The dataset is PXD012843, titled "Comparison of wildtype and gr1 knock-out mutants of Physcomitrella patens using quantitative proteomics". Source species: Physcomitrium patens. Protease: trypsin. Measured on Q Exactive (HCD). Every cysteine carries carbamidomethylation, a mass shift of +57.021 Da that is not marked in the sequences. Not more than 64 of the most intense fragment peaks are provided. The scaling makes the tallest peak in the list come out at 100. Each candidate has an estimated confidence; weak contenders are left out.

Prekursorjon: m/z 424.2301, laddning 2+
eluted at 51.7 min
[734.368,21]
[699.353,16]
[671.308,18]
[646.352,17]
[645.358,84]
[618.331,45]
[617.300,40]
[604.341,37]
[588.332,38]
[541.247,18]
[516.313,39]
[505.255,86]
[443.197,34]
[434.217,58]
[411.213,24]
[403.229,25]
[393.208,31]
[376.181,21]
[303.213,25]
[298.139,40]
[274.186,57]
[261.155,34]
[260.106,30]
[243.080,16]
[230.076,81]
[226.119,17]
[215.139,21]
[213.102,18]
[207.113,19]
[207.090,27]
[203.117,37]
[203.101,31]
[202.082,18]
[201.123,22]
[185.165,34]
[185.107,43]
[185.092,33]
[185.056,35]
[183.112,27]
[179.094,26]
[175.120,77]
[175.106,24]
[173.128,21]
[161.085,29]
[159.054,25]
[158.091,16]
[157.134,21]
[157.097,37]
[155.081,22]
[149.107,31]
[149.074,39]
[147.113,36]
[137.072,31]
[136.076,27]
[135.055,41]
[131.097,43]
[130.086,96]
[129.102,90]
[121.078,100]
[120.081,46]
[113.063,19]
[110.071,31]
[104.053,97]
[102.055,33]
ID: TTELEVR (confidence 98%)
PTMs: none
Theoretical neutral mass: 846.4447 Da
Precursor error: +1.1 ppm
Explained intensity: 18%
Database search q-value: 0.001
From protein: Carbamoyl phosphate synthase arginine-specific large chain, chloroplastic (LOC112284962, A0A2K1L8J8)
Location: 648-654
Protein's organism: Physcomitrium patens
Residues the ladder does not order: none
Interpreted peaks:
mz,ion
175.12,y1
274.19,y2
403.23,y3
516.31,y4
645.36,y5
203.10,b2
158.09,y1-NH3
185.09,b2-H2O
175.11,a2
102.06,immonium E